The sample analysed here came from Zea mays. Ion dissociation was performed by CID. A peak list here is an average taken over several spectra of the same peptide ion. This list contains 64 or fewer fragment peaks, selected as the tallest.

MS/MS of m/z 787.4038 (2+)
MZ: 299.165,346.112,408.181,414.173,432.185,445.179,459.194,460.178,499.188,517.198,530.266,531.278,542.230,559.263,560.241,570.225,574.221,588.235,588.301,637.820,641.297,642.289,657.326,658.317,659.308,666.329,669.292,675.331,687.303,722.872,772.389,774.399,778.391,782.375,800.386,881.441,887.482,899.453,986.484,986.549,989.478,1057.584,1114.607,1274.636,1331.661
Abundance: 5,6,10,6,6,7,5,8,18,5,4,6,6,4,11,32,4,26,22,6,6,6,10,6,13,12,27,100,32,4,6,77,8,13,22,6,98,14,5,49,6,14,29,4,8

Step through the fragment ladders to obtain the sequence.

At charge 2+, a precursor m/z of 787.4038 gives a neutral mass of 1572.793 Da.

From a start of water plus a proton (19.018), the y ions read from the C-terminal end:
y? 531.278: +512.260 = a gap of unknown composition
y? 588.301: +57.023 = G
y? 675.331: +87.030 = S
y? 774.399: +99.068 = V
y? 887.482: +113.083 = L/I
y? 986.549: +99.067 = V
y? 1057.584: +71.035 = A
y? 1114.607: +57.023 = G
y? 1274.636: +160.029 = a mass that would fit C + G
y? 1331.661: +57.025 = G
Subtracting the last y ion from MH+: 242.14 = a mass that would fit E + L/I, or K + N

b series, reading in from the N-terminus, initial value a proton (1.007):
b? 460.178: +459.171 = a gap of unknown composition
b? 517.198: +57.020 = G
b? 588.235: +71.037 = A
b? 687.303: +99.068 = V
b? 800.386: +113.083 = L/I
b? 899.453: +99.067 = V
b? 986.484: +87.031 = S

That gives <gap 242.14>G<gap 160.029>GAVLVSG<gap 512.260>; these steps do not settle the rest. L = Leu or Ile.

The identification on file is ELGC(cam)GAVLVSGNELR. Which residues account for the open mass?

EL weighs 242.127, for the gap of 242.14.
C(cam) weighs 160.031, for the gap of 160.029.
NELR weighs 512.271, for the gap of 512.260.
The peptide's calculated mass is 1572.793 Da.

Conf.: 0.99
Fragment annotation: 346.112 (internal-GC(cam)GA); 432.185 (a4); 460.178 (b4); 499.188 (b5-H2O); 517.198 (b5); 531.278 (y4); 560.241 (a6); 570.225 (b6-H2O); 588.235 (b6); 588.301 (y5); 637.820 (y12^2); 657.326 (y6-H2O); 659.308 (a7); 666.329 (y13^2); 669.292 (b7-H2O); 675.331 (y6); 687.303 (b7); 722.872 (y14^2); 772.389 (a8); 774.399 (y7); 778.391 (p-H2O^2); 782.375 (b8-H2O); 800.386 (b8); 881.441 (b9-H2O); 887.482 (y8); 899.453 (b9); 986.484 (b10); 986.549 (y9); 1057.584 (y10); 1114.607 (y11); 1274.636 (y12); 1331.661 (y13)